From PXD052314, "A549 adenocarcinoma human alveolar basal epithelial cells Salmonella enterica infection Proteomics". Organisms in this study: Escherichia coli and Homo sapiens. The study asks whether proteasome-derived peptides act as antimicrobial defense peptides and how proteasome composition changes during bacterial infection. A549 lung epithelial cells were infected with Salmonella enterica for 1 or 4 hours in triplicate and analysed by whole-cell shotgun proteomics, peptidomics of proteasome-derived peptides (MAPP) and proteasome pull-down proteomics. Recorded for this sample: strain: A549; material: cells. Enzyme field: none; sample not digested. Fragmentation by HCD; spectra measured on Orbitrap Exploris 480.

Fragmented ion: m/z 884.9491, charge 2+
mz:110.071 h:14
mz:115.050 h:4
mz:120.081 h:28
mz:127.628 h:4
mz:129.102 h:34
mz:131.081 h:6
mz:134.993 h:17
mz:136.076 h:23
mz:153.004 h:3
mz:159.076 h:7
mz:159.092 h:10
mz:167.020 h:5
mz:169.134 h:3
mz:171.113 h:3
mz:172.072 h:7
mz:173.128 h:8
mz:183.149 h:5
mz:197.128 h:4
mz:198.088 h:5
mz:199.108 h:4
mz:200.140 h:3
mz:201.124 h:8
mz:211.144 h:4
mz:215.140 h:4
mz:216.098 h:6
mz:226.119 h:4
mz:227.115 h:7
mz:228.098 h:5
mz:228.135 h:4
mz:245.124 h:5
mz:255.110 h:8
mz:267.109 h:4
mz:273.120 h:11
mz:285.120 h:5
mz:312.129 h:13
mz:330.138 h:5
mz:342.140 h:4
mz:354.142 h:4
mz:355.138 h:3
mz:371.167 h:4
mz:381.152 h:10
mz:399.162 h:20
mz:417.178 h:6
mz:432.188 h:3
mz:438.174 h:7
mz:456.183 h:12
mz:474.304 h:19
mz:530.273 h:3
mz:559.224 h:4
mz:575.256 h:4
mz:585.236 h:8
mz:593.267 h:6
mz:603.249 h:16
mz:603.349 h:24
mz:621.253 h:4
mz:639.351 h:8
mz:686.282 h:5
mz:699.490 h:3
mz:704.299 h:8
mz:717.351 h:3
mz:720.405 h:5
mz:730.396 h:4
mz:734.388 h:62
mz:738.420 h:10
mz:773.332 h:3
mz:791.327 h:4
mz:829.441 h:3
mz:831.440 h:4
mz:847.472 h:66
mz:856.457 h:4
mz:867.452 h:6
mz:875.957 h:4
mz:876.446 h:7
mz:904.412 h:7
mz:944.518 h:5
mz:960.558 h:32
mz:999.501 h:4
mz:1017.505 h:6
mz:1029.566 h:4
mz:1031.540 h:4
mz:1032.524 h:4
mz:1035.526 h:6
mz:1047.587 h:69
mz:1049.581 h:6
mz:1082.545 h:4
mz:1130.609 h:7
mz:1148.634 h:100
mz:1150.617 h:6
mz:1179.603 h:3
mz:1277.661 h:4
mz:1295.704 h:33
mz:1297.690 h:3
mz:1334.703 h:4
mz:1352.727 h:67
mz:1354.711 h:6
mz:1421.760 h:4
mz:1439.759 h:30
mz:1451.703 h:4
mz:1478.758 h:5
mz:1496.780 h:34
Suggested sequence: GGGTGSGFTSLLMERLSV (0.99)
PTMs: none
Elemental formula: C75H125N21O26S
Precursor error: +0.6 ppm
Neutral mass: 1767.884 Da
Order not fixed by the main ion series: L16-V18
Fragment assignments: 115.050 -> b2; 120.081 -> imm(F); 131.081 -> internal GT-CO; 159.076 -> internal GT; 172.072 -> b3; 173.128 -> internal SL-CO; 198.088 -> internal GGT-H2O; 201.124 -> internal SL; 216.098 -> internal GGT; 245.124 -> a4; 255.110 -> b4-H2O; 273.120 -> b4; 312.129 -> b5-H2O; 330.138 -> b5; 399.162 -> b6-H2O; 417.178 -> b6; 456.183 -> b7-H2O; 474.304 -> y4; 530.273 -> internal LMER; 603.249 -> b8-H2O; 603.349 -> y5; 639.351 -> y11-H2O++; 704.299 -> b9-H2O; 734.388 -> y6; 791.327 -> b10-H2O; 847.472 -> y7; 904.412 -> b11-H2O; 960.558 -> y8; 1017.505 -> b12-H2O; 1047.587 -> y9; 1148.634 -> y10; 1295.704 -> y11; 1352.727 -> y12; 1421.760 -> y13-H2O; 1439.759 -> y13; 1451.703 -> b15; 1478.758 -> y14-H2O; 1496.780 -> y14